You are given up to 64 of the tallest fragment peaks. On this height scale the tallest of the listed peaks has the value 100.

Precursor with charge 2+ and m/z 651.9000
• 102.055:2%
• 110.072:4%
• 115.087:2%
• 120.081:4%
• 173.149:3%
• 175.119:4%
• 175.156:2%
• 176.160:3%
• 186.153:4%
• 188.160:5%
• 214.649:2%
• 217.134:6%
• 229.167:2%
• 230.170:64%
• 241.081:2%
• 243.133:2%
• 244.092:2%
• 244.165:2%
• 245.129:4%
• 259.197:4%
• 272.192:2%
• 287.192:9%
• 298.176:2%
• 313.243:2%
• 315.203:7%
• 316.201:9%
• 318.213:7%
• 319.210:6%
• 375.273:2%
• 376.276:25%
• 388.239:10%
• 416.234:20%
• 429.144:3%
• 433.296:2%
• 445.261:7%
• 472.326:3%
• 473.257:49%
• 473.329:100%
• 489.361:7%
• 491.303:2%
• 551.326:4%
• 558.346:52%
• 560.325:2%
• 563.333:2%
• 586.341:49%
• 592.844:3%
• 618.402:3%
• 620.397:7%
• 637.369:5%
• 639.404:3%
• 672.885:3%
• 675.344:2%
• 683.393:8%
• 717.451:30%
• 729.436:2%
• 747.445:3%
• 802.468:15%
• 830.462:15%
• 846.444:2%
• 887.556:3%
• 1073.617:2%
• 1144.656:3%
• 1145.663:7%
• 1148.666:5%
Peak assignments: 376.276 -> y1, 473.329 -> y2, 620.397 -> y3, 717.451 -> y4, 887.556 -> y6, 287.192 -> b1, 416.234 -> b2, 473.257 -> b3, 586.341 -> b4, 683.393 -> b5, 830.462 -> b6, 259.197 -> a1, 388.239 -> a2, 445.261 -> a3, 558.346 -> a4, 802.468 -> a6, 217.134 -> internal-PF-CO, 245.129 -> internal-PF, 102.055 -> E immonium, 120.081 -> F immonium, 230.170 -> cleaved tag
Candidate: [TMT6plex]-GEGLPFPK[TMT6plex], 0.99
Modified residues: a TMT 6/10/11-plex tag on the N-terminus and a TMT 6/10/11-plex tag on K8 | Calculated monoisotopic mass: 1301.7749 Da | Intensity explained: 77% | Bond coverage: 7 of 7 | Species: Mus musculus

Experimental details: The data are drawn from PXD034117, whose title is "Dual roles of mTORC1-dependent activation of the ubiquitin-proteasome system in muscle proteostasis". Species of origin: Mus musculus. Sample details: material: skeletal muscle. The peptides result from digestion with trypsin. MS/MS acquired on Q Exactive HF.